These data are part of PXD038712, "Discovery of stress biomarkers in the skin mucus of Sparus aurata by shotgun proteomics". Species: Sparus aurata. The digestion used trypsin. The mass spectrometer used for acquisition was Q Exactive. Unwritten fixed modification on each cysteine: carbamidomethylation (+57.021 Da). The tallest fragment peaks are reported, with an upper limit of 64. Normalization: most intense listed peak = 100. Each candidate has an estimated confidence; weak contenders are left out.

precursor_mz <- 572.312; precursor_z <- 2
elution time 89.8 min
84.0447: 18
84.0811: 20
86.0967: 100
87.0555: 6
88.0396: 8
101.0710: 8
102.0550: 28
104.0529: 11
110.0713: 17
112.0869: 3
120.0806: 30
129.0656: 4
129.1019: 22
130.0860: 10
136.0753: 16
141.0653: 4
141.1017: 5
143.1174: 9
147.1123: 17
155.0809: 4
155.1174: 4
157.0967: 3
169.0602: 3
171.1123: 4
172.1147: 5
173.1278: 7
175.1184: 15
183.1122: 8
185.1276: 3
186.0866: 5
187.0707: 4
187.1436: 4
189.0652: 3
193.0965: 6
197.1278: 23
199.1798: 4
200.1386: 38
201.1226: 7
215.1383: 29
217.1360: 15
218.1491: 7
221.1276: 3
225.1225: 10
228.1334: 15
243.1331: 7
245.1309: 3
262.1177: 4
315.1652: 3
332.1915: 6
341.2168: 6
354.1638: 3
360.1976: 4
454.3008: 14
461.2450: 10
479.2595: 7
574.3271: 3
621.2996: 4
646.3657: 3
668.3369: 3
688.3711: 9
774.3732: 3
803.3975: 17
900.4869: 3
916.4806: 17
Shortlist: {"NLLDNITGQR": "99%"}
Mods: none
Elemental formula: C47H82N16O17
Explained intensity: 40%
Organism: Sparus aurata
Precursor neutral mass: 1142.609 Da
Order taken from the database: N1-L2, G8-Q9
Peak identities:
84.0447: 18 [imm(Q-NH3)]
84.0811: 20 [n/a]
86.0967: 100 [imm(L/I)]
87.0555: 6 [a1]
88.0396: 8 [imm(D)]
101.0710: 8 [imm(Q)]
102.0550: 28 [n/a]
104.0529: 11 [n/a]
110.0713: 17 [n/a]
112.0869: 3 [imm(R-NH3)]
120.0806: 30 [n/a]
129.0656: 4 [n/a]
129.1019: 22 [n/a]
130.0860: 10 [n/a]
136.0753: 16 [n/a]
141.0653: 4 [n/a]
141.1017: 5 [n/a]
143.1174: 9 [n/a]
147.1123: 17 [n/a]
155.0809: 4 [n/a]
155.1174: 4 [n/a]
157.0967: 3 [n/a]
169.0602: 3 [n/a]
171.1123: 4 [n/a]
172.1147: 5 [n/a]
173.1278: 7 [n/a]
175.1184: 15 [y1]
183.1122: 8 [n/a]
185.1276: 3 [n/a]
186.0866: 5 [n/a]
187.0707: 4 [n/a]
187.1436: 4 [n/a]
189.0652: 3 [n/a]
193.0965: 6 [n/a]
197.1278: 23 [n/a]
199.1798: 4 [n/a]
200.1386: 38 [a2]
201.1226: 7 [n/a]
215.1383: 29 [n/a]
217.1360: 15 [n/a]
218.1491: 7 [n/a]
221.1276: 3 [n/a]
225.1225: 10 [n/a]
228.1334: 15 [b2]
243.1331: 7 [n/a]
245.1309: 3 [n/a]
262.1177: 4 [n/a]
315.1652: 3 [n/a]
332.1915: 6 [n/a]
341.2168: 6 [b3]
354.1638: 3 [n/a]
360.1976: 4 [y3]
454.3008: 14 [n/a]
461.2450: 10 [y4]
479.2595: 7 [n/a]
574.3271: 3 [y5]
621.2996: 4 [n/a]
646.3657: 3 [n/a]
668.3369: 3 [n/a]
688.3711: 9 [y6]
774.3732: 3 [n/a]
803.3975: 17 [y7]
900.4869: 3 [n/a]
916.4806: 17 [y8]